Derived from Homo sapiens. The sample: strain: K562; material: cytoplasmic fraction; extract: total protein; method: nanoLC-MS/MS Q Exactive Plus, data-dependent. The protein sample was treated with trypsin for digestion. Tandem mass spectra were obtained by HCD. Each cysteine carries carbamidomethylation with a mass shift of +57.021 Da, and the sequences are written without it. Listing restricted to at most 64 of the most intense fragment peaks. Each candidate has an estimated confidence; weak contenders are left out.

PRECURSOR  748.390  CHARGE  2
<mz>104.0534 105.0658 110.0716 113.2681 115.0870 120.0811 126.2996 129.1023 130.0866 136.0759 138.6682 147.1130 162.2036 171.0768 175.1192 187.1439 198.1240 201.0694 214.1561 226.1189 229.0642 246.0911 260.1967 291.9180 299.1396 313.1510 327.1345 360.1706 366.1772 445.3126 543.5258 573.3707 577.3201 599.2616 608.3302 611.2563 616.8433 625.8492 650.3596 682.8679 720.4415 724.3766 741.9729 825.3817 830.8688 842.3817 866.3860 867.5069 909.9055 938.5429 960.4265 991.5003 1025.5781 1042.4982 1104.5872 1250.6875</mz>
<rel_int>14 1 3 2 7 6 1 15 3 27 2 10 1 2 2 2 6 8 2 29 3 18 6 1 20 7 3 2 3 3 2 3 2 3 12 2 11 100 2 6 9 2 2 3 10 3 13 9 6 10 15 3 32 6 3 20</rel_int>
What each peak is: y1 at 147.11, y2 at 260.20, y4 at 445.31, y5 at 573.37, y6 at 720.44, y7 at 867.51, y8 at 938.54, y9 at 1025.58, y10++ at 577.32, y11 at 1250.69, y11++ at 625.85, y12++ at 682.87, b2 at 246.09, y1-H2O at 129.10, y1-NH3 at 130.09, y11-H2O++ at 616.84, b2-NH3 at 229.06, b6-H2O at 611.26, int(PQ-CO) at 198.12, int(PQ) at 226.12, int(PQS) at 313.15, imm. M at 104.05, imm. F at 120.08
Proposed peptide: MNPQSAFFQGKLK (confident)
PTMs: none | Elemental formula: C68H106N18O18S | Bonds covered: 11 of 12 | Observed mass: 1494.765 Da | Order not fixed by the main ion series: G10-K11